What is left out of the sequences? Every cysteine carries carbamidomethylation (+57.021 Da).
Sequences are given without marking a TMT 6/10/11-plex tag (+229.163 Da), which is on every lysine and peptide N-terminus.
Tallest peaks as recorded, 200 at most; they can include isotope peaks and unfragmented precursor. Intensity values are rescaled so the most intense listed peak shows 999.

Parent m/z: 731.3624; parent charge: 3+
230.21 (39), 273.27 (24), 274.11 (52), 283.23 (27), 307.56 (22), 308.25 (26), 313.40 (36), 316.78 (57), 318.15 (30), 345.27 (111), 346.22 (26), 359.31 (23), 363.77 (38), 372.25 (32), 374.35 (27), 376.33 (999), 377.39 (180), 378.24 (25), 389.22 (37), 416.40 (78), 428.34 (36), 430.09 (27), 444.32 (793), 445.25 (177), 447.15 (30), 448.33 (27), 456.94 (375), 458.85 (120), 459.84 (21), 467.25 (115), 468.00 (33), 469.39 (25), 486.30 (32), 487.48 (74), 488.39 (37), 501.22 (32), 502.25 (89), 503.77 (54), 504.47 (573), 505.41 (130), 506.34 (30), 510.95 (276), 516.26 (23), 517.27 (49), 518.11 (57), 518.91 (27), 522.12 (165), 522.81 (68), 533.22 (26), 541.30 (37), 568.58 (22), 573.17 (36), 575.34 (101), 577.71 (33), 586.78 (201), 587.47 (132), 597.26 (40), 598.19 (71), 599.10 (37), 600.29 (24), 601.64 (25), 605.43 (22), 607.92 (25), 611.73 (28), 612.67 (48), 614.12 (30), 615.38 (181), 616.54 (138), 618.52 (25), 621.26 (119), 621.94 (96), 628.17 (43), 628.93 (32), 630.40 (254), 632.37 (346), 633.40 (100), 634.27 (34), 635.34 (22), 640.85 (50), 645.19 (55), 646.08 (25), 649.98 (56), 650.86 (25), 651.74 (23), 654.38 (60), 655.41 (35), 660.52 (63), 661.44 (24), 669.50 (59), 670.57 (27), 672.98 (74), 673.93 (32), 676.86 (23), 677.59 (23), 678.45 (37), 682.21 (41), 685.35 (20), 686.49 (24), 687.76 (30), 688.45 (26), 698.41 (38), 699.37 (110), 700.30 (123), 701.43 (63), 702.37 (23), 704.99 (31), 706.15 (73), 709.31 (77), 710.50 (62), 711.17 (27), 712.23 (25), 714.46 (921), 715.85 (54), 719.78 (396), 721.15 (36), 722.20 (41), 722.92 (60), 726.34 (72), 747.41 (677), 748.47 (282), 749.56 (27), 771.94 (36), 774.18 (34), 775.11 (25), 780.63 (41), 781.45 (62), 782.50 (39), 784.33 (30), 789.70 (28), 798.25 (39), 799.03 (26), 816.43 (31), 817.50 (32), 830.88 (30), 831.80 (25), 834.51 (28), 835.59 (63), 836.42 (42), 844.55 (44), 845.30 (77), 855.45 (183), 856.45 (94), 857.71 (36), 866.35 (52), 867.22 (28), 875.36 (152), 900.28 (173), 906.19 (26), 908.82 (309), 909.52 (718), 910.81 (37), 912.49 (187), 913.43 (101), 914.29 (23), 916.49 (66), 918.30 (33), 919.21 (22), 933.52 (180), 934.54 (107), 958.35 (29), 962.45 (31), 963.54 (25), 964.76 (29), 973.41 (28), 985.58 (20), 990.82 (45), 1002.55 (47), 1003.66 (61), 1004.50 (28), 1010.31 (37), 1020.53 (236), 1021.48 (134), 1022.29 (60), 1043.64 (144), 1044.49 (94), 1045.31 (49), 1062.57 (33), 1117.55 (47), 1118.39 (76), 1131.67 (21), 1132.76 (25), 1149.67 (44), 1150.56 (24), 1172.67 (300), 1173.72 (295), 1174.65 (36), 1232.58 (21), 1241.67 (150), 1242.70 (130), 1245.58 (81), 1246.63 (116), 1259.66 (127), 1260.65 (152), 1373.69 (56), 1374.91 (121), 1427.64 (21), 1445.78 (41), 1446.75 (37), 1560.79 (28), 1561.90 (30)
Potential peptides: {"DVPGQEGMESWDQQK": "very strong"}
Modified residues: only the fixed ones
Chemical formula: C88[13C]8H148N22[15N]2O32S
Intensity explained: 54%
Cleavages seen: 13 of 14
Protein: Translation machinery-associated protein 46 (PAPYR_2783, A0ABQ8UT89)
Location: 141-155
Taxon: Paratrimastix pyriformis
Neutral mass: 2191.065 Da
Explained peaks:
y1+	376.33
y2+	504.47
y3+	632.37
y4+	747.41
y5+	933.52
y5++	467.25
y6+	1020.53
y6++	510.95
y7+	1149.67
y7++	575.34
y13++	875.36
b1+	345.27
b2+	444.32
b3+	541.30
b5+	726.34
b6+	855.45
b7+	912.49
b7++	456.94
b8+	1043.64
b8++	522.12
b9+	1172.67
b9++	586.78
b10+	1259.66
b10++	630.40
b12+	1560.79
b14++	908.82
y3-NH3+	615.38
y6-H2O+	1002.55
b10-H2O++	621.26
b11-H2O++	714.46
y1+ isotope	377.39
b2+ isotope	445.25
y2+ isotope	505.41
y3+ isotope	633.40
y4+ isotope	748.47
b6+ isotope	856.45
b7+ isotope	913.43
y5+ isotope	934.54
y6+ isotope	1021.48
b8+ isotope	1044.49
y7+ isotope	1150.56
b12+ isotope	1561.90

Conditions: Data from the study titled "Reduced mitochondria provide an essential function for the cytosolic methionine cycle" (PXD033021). Organism: Paratrimastix pyriformis. Sample conditions: material: cells; tmt channels: differential centrifugation subcellular fractions (LOPIT). The enzyme used for digestion was trypsin. Instrument and fragmentation method: Orbitrap Fusion, CID. MS2 resolution: low (0.5 m/z tolerance).